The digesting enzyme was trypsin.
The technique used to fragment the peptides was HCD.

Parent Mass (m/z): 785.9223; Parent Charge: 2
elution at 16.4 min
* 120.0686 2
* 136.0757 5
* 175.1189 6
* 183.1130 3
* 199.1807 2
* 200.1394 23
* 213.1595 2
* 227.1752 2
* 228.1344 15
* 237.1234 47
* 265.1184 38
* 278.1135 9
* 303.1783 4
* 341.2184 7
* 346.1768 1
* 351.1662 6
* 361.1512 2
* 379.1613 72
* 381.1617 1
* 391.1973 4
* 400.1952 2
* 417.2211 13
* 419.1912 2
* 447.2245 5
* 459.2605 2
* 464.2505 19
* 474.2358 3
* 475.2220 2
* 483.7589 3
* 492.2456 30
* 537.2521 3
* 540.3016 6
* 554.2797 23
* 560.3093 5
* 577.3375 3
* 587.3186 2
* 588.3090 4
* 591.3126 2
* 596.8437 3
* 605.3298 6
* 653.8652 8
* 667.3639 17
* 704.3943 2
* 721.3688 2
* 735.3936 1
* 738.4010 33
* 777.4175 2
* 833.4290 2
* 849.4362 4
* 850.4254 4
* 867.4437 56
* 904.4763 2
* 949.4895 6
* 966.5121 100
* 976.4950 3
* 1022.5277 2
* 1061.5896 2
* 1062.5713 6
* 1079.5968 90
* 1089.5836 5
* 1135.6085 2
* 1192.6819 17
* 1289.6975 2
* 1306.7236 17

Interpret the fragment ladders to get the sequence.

Precursor m/z = 785.9223, charge = 2+, neutral mass = 1569.830 Da.

Stepping through the y ions from the C-terminus, beginning from water plus a proton (19.018):
y1 175.1189: +156.1011 = R
y2 303.1783: +128.0594 = Q
y3 417.2211: +114.0428 = N
y4 554.2797: +137.0586 = H
y5 667.3639: +113.0842 = L/I
y6 738.4010: +71.0371 = A
y7 867.4437: +129.0427 = E
y8 966.5121: +99.0684 = V
y9 1079.5968: +113.0847 = L/I
y10 1192.6819: +113.0851 = L/I
y11 1306.7236: +114.0417 = N
Subtracting the last y ion from MH+: 264.11 = tentatively T + Y, order unknown

The b ions, taken from the N-terminus, build up from a proton (1.007):
b2 265.1184: +264.1111 = tentatively T + Y, order unknown
b3 379.1613: +114.0429 = N
b4 492.2456: +113.0843 = L/I
b5 605.3298: +113.0842 = L/I
b6 704.3943: +99.0645 = V
b8 904.4763: +200.0820 = tentatively A + E, order unknown

From these steps alone: [gap 264.1111]NLLVEALHNQR. Any L could be I.

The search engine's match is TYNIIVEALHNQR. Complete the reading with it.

The gap of 264.1111 is TY, calculated 264.111.
Whole peptide: calculated 1569.826 Da, measured 1569.830.

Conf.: 99%
Assignments: 175.12 = y1, 303.18 = y2, 417.22 = y3, 554.28 = y4, 667.36 = y5, 738.40 = y6, 867.44 = y7, 966.51 = y8, 483.76 = y8^2, 1079.60 = y9, 540.30 = y9^2, 1192.68 = y10, 596.84 = y10^2, 1306.72 = y11, 653.87 = y11^2, 735.39 = y12^2, 265.12 = b2, 379.16 = b3, 492.25 = b4, 605.33 = b5, 704.39 = b6, 904.48 = b8, 400.20 = y3-NH3, 537.25 = y4-NH3, 721.37 = y6-NH3, 849.44 = y7-H2O, 850.43 = y7-NH3, 949.49 = y8-NH3, 1061.59 = y9-H2O, 1062.57 = y9-NH3, 1289.70 = y11-NH3, 361.15 = b3-H2O, 474.24 = b4-H2O, 475.22 = b4-NH3, 587.32 = b5-H2O, 588.31 = b5-NH3, 237.12 = a2, 351.17 = a3, 464.25 = a4, 577.34 = a5, 199.18 = internal II-CO, 200.14 = internal NI-CO, 213.16 = internal IV, 227.18 = internal II, 228.13 = internal NI, 278.11 = internal YN, 341.22 = internal NII, 391.20 = internal YNI, 136.08 = imm Y